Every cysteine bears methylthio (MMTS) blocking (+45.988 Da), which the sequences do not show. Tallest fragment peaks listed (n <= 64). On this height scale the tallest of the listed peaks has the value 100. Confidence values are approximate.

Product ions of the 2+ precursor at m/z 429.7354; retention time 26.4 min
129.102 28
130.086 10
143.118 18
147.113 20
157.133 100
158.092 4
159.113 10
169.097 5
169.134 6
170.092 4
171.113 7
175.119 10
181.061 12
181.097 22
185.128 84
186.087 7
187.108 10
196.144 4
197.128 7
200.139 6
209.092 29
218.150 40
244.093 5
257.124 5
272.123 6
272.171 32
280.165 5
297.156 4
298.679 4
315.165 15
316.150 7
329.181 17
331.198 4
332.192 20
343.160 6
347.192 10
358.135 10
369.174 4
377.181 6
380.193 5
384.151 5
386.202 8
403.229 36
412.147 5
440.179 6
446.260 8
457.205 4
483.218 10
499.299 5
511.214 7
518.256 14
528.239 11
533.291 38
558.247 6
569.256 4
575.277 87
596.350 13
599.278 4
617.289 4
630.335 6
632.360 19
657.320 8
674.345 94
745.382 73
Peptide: IAVGDANAK, 99%
Modified residues: none
Monoisotopic mass: 857.4607 Da
Explained intensity: 66%
Backbone bonds with an ion: 8 of 8
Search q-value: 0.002
Matched peaks:
- 157.133: a2
- 674.345: y7
- 575.277: y6
- 185.128: b2
- 745.382: y8
- 218.150: y2
- 403.229: y4
- 129.102: y1-H2O
- 332.192: y3
- 147.113: y1
- 143.118: AV-CO internal
- 315.165: y3-NH3
- 518.256: y5
- 358.135: GDAN internal
- 130.086: y1-NH3
- 386.202: y4-NH3
- 657.320: y7-NH3
- 186.087: AN internal
- 171.113: AV internal
- 272.123: VGD internal
- 343.160: AVGD internal
- 200.139: y2-H2O
- 558.247: y6-NH3
- 244.093: GDA internal
- 257.124: ANA internal
- 158.092: AN-CO internal
Probably mixed in: EPVSVEAK [z=2] - y3 347.192, y4 446.260, y5 533.291, y6 632.360

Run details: In terms of species, the sample is from Marchantia polymorpha. Cleaved with trypsin. Which instrument and fragmentation? Orbitrap Exploris 480 and HCD.